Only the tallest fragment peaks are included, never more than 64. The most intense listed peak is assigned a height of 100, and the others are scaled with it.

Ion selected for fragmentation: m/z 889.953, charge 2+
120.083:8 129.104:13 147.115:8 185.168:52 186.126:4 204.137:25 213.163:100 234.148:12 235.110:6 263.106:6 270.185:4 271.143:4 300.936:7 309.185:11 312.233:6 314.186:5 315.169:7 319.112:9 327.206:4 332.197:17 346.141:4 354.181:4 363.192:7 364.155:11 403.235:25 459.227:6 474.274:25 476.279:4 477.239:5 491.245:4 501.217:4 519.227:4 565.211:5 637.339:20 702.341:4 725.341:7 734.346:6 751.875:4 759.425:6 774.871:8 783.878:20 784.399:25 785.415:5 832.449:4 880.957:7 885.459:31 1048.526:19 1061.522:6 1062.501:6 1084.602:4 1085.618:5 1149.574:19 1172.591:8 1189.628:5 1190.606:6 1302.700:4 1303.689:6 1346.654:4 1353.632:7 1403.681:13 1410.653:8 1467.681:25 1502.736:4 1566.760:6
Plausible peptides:
#1 VLVGGGM(+15.99)TYTFYAAQGK, 0.99
Mods: oxidation on M7 | Molecular formula: C81H123N19O24S | Calculated monoisotopic mass: 1777.8709 Da | Intensity explained: 74% | Backbone bonds with an ion: 13 of 16 | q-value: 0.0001 | Protein match: Phosphoglycerate kinase (pgk, A0A5F0N648) | Residues: 220-236
Interpreted peaks:
120.083 8 imm(F)
129.104 13 y(1)-H2O
147.115 8 y(1)
185.168 52 a(2)
186.126 4 y(2)-H2O
204.137 25 y(2)
213.163 100 b(2)
234.148 12 ?
235.110 6 internal YA
263.106 6 ?
270.185 4 internal LVG
271.143 4 internal AAQ
300.936 7 ?
309.185 11 ?
312.233 6 b(3)
314.186 5 y(3)-H2O
315.169 7 y(3)-NH3
319.112 9 internal GGGM(+15.99)
327.206 4 internal LVGG
332.197 17 y(3)
346.141 4 ?
354.181 4 ?
363.192 7 ?
364.155 11 ?
403.235 25 y(4)
459.227 6 ?
474.274 25 y(5)
476.279 4 ?
477.239 5 ?
491.245 4 ?
501.217 4 ?
519.227 4 ?
565.211 5 ?
637.339 20 y(6)
702.341 4 y(14)-CH4SO²⁺
725.341 7 y(14)-H2O²⁺
734.346 6 y(14)²⁺
751.875 4 y(15)-CH4SO²⁺
759.425 6 ?
774.871 8 y(15)-H2O²⁺
783.878 20 y(15)²⁺
784.399 25 ?
785.415 5 ?
832.449 4 ?
880.957 7 p-H2O²⁺
885.459 31 y(8)
1048.526 19 y(9)
1061.522 6 ?
1062.501 6 ?
1084.602 4 ?
1085.618 5 ?
1149.574 19 y(10)
1172.591 8 ?
1189.628 5 ?
1190.606 6 ?
1302.700 4 ?
1303.689 6 ?
1346.654 4 y(13)-CH4SO
1353.632 7 y(12)
1403.681 13 y(14)-CH4SO
1410.653 8 y(13)
1467.681 25 y(14)
1502.736 4 ?
1566.760 6 y(15)

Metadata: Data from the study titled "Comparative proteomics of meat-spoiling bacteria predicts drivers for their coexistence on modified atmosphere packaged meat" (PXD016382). Conditions of this sample: material: bacterial cells; medium: meat simulation medium; time: exponential growth phase. Enzyme: trypsin. The mass spectrometer used was Q Exactive HF-X, with HCD as the fragmentation method.